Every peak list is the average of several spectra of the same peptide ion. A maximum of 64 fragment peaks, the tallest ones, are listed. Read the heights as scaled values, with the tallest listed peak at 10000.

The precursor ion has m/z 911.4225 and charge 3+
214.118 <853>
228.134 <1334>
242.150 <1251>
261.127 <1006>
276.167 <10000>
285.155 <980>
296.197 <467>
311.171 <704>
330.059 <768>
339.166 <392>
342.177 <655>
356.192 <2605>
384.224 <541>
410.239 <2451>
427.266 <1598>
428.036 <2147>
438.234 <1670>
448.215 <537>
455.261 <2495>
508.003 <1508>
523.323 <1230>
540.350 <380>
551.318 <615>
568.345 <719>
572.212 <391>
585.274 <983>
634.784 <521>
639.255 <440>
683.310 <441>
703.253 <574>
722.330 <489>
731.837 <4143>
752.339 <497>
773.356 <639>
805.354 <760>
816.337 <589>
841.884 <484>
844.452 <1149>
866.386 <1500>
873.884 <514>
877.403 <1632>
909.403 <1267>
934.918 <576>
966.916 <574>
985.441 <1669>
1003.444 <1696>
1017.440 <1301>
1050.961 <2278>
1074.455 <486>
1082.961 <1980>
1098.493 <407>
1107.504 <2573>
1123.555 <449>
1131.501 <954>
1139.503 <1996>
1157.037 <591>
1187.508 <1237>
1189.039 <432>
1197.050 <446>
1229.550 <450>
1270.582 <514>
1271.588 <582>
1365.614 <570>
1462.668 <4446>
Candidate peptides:
* AGLNVLMTDAHM(ox)PPHQHGSHHGDTR | 99%
Mods: oxidation on M12 | Elemental formula: C113H174N40O36S2 | Theoretical neutral mass: 2731.2456 Da | Protein match: N-methyl-L-tryptophan oxidase (solA, P40874) | Stretches of unproven order: A1-L3, G18-S19, G22-D23, T24-R25
Peak annotations: 276.167 -> y2+; 448.215 -> y4+; 585.274 -> y5+; 722.330 -> y6+; 866.386 -> y8+; 1003.444 -> y9+; 1131.501 -> y10+; 634.784 -> y11++; 1365.614 -> y12+; 683.310 -> y12++; 1462.668 -> y13+; 731.837 -> y13++; 805.354 -> y14++; 873.884 -> y15++; 909.403 -> y16++; 966.916 -> y17++; 1017.440 -> y18++; 1082.961 -> y19++; 1139.503 -> y20++; 1189.039 -> y21++; 242.150 -> b3+; 356.192 -> b4+; 455.261 -> b5+; 568.345 -> b6+; 1123.555 -> b11+; 1270.582 -> b12+; 985.441 -> y9-H2O+; 773.356 -> y14-CH4SO++; 841.884 -> y15-CH4SO++; 877.403 -> y16-CH4SO++; 934.918 -> y17-CH4SO++; 1050.961 -> y19-CH4SO++; 1107.504 -> y20-CH4SO++; 1157.037 -> y21-CH4SO++; 339.166 -> b4-NH3+; 438.234 -> b5-NH3+; 551.318 -> b6-NH3+; 427.266 -> a5+; 540.350 -> a6+; 214.118 -> int(NV); 228.134 -> int(LN); 285.155 -> int(GLN); 384.224 -> int(GLNV); 1271.588 -> b12+ iso1

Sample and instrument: Origin (species): Escherichia coli. Fragmentation: HCD.